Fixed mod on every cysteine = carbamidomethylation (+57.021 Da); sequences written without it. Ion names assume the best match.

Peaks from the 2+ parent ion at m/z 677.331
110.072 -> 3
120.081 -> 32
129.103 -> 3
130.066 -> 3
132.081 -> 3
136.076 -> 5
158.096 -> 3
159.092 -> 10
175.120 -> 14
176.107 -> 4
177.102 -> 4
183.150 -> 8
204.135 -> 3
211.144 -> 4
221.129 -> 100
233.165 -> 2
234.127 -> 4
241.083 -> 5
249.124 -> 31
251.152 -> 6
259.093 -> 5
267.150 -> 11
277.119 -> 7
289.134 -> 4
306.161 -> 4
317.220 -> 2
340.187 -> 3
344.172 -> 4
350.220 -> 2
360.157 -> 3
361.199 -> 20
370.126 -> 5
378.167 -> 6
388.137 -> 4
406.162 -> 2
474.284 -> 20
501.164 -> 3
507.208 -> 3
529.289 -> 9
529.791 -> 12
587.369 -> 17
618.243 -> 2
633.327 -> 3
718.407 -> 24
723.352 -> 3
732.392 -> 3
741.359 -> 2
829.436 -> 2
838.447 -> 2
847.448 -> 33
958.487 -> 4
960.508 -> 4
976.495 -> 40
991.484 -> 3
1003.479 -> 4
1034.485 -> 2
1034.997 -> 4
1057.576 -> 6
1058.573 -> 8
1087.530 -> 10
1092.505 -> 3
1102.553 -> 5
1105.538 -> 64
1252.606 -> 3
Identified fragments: 221.129 a2, 1105.538 y8, 976.495 y7, 847.448 y6, 120.081 immonium F, 249.124 b2, 718.407 y5, 474.284 y3, 361.199 y2, 587.369 y4, 175.120 y1, 159.092 immonium W, 1087.530 y8-H2O, 277.119 internal-FE, 378.167 b3, 259.093 internal-EE, 370.126 internal-EEE-H2O, 241.083 internal-EE-H2O, 958.487 y7-H2O, 344.172 y2-NH3, 388.137 internal-EEE, 360.157 b3-H2O, 507.208 b4, 1252.606 y9, 829.436 y6-H2O, 406.162 internal-FEE, 618.243 b5-H2O
Plausible peptides:
* TFEEEMLLWR, probability 0.99
Intensity explained: 75%; Cleavages seen: 9 of 9; Source protein: 1-aminocyclopropane-1-carboxylate synthase-like protein 1 (ACCS, Q96QU6); Location: 424-433; Taxon: Homo sapiens; Order not shown by the fragments: none

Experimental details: Derived from Homo sapiens. Frag. method: HCD.